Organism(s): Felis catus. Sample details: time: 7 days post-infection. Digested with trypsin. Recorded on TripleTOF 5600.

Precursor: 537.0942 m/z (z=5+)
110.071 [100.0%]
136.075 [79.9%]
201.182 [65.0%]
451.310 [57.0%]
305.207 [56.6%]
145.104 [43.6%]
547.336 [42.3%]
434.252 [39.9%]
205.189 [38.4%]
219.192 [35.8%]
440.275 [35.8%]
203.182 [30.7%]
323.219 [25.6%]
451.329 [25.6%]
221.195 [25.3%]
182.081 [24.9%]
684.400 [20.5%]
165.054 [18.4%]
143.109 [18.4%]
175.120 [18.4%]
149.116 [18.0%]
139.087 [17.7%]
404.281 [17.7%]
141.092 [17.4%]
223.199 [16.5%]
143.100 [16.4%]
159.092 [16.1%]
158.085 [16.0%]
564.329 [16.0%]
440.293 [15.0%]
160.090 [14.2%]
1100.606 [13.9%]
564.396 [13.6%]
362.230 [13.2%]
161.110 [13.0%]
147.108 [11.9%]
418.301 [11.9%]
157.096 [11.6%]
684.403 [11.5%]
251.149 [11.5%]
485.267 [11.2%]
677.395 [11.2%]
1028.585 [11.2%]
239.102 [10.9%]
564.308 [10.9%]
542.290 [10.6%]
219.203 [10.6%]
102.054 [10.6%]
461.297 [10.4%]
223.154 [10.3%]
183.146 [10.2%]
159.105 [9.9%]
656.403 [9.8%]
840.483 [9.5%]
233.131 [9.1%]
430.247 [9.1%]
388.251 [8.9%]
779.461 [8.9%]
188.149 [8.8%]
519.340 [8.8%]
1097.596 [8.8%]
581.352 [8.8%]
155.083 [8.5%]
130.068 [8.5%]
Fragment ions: y1 = 451.310, y2 = 564.396, b1 = 434.252, b2 = 547.336, b3 = 684.400, b5 = 840.483, b6^2 = 485.267, b7^2 = 542.290, a2 = 519.340, a3 = 656.403, imm E = 102.054, imm H = 110.071
Putative peptide: [iTRAQ8plex]-ELHVGENQIEMLGPEHLK[iTRAQ8plex] (prob. 90%)
Modified residues: an iTRAQ 8-plex tag on the N-terminus and an iTRAQ 8-plex tag on K18
Elemental formula: C104[13C]14H193N31[15N]2O35S
Calculated mass: 2680.4468 Da
Mass error: -4.5 ppm
Share of listed intensity explained: 25%
Bonds covered: 8 of 17
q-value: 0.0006
Protein's organism: Felis catus
Observed mass: 2680.435 Da
Order not fixed by the main ion series: V4-G5, Q8-H16